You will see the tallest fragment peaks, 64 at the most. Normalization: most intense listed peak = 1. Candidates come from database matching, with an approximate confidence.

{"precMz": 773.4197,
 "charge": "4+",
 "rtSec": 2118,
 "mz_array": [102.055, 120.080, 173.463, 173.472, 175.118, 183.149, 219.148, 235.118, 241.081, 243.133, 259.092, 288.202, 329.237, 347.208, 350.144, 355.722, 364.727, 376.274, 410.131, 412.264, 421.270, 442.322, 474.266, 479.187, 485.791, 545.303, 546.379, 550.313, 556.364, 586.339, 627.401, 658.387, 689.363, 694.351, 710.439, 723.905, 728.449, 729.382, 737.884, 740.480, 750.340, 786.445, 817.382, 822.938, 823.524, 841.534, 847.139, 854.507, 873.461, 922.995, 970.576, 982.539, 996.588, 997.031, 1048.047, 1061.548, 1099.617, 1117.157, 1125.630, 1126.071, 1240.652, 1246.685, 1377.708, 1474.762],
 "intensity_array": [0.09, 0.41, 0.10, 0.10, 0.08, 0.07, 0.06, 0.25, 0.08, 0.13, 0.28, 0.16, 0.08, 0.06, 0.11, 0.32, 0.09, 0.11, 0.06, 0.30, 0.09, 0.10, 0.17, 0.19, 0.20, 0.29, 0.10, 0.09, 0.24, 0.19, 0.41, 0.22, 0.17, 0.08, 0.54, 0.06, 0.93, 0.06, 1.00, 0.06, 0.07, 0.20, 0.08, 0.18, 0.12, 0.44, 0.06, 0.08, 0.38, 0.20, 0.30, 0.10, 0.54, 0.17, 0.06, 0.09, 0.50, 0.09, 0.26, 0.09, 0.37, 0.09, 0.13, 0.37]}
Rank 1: (tmt)-VINATIEEFVTGLPHDEPIQIAGELR (confidence 99%)
Modifications: a TMT 6/10/11-plex tag on the N-terminus; Chemical formula: C136[13C]4H225N34[15N]O43; Monoisotopic mass: 3089.6600 Da; Explained intensity: 77%; Bond coverage: 22 of 25; Taxon: Chaetomium thermophilum; Neutral mass: 3089.650 Da; Order not fixed by the main ion series: G12-L13, P18-I19, G23-E24
What each peak is:
mz,ion
102.055,Imm-E
120.080,Imm-F
175.118,y1
235.118,internal-PH
241.081,internal-EE-18
243.133,internal-IE
259.092,internal-EE
288.202,y2
329.237,b1
350.144,internal-PHD
442.322,b2
474.266,y4
479.187,internal-PHDE
545.303,y5
556.364,b3
627.401,b4
658.387,y6
689.363,y12^2
710.439,b5-18
728.449,b5
737.884,y13^2
786.445,y7
822.938,y15^2
823.524,b6-18
841.534,b6
873.461,y16^2
922.995,y17^2
970.576,b7
996.588,y9
1048.047,b17^2
1099.617,b8
1125.630,y10
1240.652,y11
1246.685,b9
1377.708,y12
1474.762,y13

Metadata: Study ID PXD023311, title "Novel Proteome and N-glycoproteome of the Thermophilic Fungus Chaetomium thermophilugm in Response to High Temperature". Origin (species): Thermochaetoides thermophila. Conditions of this sample: strain: CGMCC 3.17990; material: mycelium; medium: CCM medium; time: 3 days growth; temperature: 30, 50 and 55 °C mixed in one TMT set; fraction: 1. The protease used was trypsin. Precursors were fragmented using HCD; instrument: Q Exactive Plus.